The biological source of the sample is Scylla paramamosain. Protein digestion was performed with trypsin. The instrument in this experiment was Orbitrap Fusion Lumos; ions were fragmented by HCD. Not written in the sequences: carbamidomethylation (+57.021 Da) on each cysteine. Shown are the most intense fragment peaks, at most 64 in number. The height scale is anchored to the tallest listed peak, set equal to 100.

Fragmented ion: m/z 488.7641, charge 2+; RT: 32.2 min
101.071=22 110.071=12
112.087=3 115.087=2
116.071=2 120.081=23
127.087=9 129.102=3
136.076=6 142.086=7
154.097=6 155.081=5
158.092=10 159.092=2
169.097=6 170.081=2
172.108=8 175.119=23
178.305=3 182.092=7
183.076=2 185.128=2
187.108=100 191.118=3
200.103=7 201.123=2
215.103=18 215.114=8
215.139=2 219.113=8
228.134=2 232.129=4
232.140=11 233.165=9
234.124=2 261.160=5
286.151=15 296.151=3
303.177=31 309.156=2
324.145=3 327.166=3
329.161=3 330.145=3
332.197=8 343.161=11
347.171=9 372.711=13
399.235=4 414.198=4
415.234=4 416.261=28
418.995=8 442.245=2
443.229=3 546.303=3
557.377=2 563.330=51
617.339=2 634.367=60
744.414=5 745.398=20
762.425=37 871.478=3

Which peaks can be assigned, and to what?
101.071 is Imm-Q; 112.087 is Imm-R-17; 120.081 is Imm-F; 158.092 is y1-17; 172.108 is int QA-28; 175.119 is y1; 185.128 is int IA; 187.108 is a2; 191.118 is int AF-28; 200.103 is int QA; 215.103 is b2; 215.114 is y2-17; 219.113 is int AF; 228.134 is int VQ; 232.140 is y2; 233.165 is int FI-28; 261.160 is int FI; 286.151 is y3-17; 303.177 is y3; 332.197 is int AFI; 343.161 is b3; 347.171 is int QAF; 399.235 is y4-17; 414.198 is b4; 416.261 is y4; 546.303 is y5-17; 563.330 is y5; 617.339 is y6-17; 634.367 is y6; 762.425 is y7

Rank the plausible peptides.
DVQAFIAGR [0.99]

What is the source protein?
Discoidal lipoprotein and beta-glucan binding protein (A0A7T1ND56), residues 3880 to 3888; it is shared, with other genes numbering 1.

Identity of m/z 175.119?
m/z: 175.119 | Ion: y1 | Description: the last residue (R), charge 1+

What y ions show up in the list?
y1, y2, y3, y4, y5, y6 and y7.